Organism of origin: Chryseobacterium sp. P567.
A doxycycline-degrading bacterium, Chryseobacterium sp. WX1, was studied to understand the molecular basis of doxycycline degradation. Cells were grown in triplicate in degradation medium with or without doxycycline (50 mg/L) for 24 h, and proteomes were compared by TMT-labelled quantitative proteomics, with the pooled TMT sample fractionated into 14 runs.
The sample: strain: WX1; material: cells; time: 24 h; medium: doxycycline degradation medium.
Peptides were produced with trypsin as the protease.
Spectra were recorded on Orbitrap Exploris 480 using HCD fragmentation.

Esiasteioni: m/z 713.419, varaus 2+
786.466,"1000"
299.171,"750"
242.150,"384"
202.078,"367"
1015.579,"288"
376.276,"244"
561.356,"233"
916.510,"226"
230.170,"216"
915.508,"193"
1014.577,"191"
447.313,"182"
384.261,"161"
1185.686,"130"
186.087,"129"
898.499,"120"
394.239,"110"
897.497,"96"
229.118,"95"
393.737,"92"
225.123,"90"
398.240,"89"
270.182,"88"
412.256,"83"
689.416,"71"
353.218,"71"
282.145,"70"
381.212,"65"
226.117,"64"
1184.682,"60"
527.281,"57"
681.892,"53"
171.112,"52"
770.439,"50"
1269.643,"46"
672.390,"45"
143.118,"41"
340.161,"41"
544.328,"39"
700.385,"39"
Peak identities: 376.276 -> y1, 447.313 -> y2, 561.356 -> y3, 689.416 -> y4, 786.466 -> y5, 393.737 -> y5^2, 915.508 -> y6, 1014.577 -> y7, 1184.682 -> y9, 242.150 -> b2, 299.171 -> b3, 412.256 -> b4, 544.328 -> y3-17, 672.390 -> y4-17, 897.497 -> y6-18, 225.123 -> b2-17, 282.145 -> b3-17, 384.261 -> a4, 143.118 -> internal-GI-28, 171.112 -> internal-GI, 186.087 -> internal-QG, 226.117 -> internal-PQ, 229.118 -> internal-VE, 270.182 -> internal-GIV, 340.161 -> internal-PQN, 398.240 -> internal-QGIV, 230.170 -> tag ion
Sequence: IQGIVEPQNAK(tmt) (high)
Formula: C60[13C]4H109N16[15N]O19 | Matched intensity: 75% | Bond coverage: 9 of 10 | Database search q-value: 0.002 | Protein match: Lipocalin-like domain-containing protein (EU348_01905, A0A411DHZ4) | Position in protein: 113-123 | Neutral mass: 1424.823 Da | Residues whose order the peaks leave open: I1-Q2